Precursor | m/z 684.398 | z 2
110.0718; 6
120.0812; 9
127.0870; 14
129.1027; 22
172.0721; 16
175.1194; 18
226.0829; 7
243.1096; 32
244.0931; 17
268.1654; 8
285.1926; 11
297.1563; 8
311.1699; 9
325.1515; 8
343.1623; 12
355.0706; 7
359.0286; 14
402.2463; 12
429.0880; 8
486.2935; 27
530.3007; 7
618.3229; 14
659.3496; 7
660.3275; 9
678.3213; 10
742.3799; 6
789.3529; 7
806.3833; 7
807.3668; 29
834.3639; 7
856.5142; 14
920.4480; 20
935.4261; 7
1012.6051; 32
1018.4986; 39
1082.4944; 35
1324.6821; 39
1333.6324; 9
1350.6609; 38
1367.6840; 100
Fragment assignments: 486.2935 is y4 | 856.5142 is y7 +ELK | 1012.6051 is y9 +GV | 172.0721 is b2 +GN | 243.1096 is b3 +A | 129.1027 is y1-18 | 226.0829 is b3-17
Interpretation: GNALGVELKPLEK
Confidence: probable
Elemental formula: C61H106N16O19 | Calculated mass: 1366.7820 Da | Share of listed intensity explained: 21% | Bond coverage: 5 of 12 | Source protein: 1-deoxy-D-xylulose-5-phosphate synthase (dxs, A0A7H8UK15) | Residues: 479-491 | Measured neutral mass: 1366.781 Da

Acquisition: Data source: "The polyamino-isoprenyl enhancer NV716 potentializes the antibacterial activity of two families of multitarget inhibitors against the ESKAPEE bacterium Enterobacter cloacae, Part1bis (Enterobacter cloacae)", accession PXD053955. This one is from Enterobacter cloacae. Cells treated overnight with probe plus NV716 were bead-lysed, clicked to desthiobiotin-PEG3-azide and enriched on streptavidin. Proteins ran briefly into a NuPAGE gel and were trypsin digested. LC-MS/MS ran on a Q Exactive Plus with HCD, label-free quantification. Recorded for this sample: strain: ATCC 23355; material: cell lysate; extract: streptavidin enrichment of click-labelled proteins. Peptides were produced with trypsin as the protease. MS used: Q Exactive Plus. Where isotope peaks gave a fragment's charge, it was converted to its singly charged m/z.